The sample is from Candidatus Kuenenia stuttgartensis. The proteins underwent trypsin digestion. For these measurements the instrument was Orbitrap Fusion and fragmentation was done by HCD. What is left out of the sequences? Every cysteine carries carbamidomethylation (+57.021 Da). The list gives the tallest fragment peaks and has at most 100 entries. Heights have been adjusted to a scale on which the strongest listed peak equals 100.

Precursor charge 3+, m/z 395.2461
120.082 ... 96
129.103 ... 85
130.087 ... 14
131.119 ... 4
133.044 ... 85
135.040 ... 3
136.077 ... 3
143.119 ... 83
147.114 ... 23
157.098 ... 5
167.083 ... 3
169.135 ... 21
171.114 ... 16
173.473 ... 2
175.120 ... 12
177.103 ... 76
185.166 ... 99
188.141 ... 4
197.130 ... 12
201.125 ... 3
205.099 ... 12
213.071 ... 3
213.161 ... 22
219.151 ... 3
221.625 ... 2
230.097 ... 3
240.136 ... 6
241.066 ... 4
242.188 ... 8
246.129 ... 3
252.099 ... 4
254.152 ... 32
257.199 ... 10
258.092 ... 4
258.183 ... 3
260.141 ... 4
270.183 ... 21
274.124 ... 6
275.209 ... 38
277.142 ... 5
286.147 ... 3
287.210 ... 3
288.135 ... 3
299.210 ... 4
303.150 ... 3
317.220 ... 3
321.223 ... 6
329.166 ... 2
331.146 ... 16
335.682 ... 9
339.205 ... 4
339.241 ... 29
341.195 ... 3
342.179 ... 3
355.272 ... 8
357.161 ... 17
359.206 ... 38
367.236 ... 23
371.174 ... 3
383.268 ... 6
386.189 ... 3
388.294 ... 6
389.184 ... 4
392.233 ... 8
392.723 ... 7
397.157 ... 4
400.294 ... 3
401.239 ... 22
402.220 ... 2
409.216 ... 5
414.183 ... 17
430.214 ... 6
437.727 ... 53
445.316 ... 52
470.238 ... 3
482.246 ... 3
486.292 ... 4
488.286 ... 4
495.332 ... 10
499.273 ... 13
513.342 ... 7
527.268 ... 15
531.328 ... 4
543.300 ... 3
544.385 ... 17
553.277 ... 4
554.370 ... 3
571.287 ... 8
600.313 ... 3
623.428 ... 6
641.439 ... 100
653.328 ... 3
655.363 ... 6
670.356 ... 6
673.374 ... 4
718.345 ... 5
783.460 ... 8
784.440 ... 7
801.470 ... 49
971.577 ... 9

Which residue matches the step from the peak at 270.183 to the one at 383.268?
With a residue mass of 113.084, leucine or isoleucine (L/I) matches the gap of 113.085.

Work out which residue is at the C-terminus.
It is lysine (K).

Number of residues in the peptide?
The peptide is 11 residues long.

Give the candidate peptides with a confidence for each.
IVGICPVGIKK
Estimated confidence: 0.99

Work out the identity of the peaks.
129.10 (y1-18) | 130.09 (y1-17) | 133.04 (immonium C(cam)) | 147.11 (y1) | 185.17 (a2) | 213.16 (b2) | 242.19 (a3) | 254.15 (PVG internal) | 257.20 (y2-18) | 258.18 (y2-17) | 270.18 (b3) | 275.21 (y2) | 299.21 (GIK internal) | 321.22 (y6^2) | 331.15 (GIC internal) | 355.27 (a4) | 357.16 (CPV internal) | 367.24 (PVGI internal) | 383.27 (b4) | 388.29 (y3) | 392.72 (y7-17^2) | 401.24 (y7^2) | 414.18 (CPVG internal) | 430.21 (VGIC internal) | 445.32 (y4) | 486.29 (y9^2) | 495.33 (PVGIK internal) | 543.30 (b5) | 544.39 (y5) | 641.44 (y6) | 784.44 (y7-17) | 801.47 (y7) | 971.58 (y9)

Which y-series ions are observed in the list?
y1, y2, y3, y4, y5, y6, y7 and y9.

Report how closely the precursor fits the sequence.
By calculation the m/z is 395.2459, which means an error of +0.5 ppm.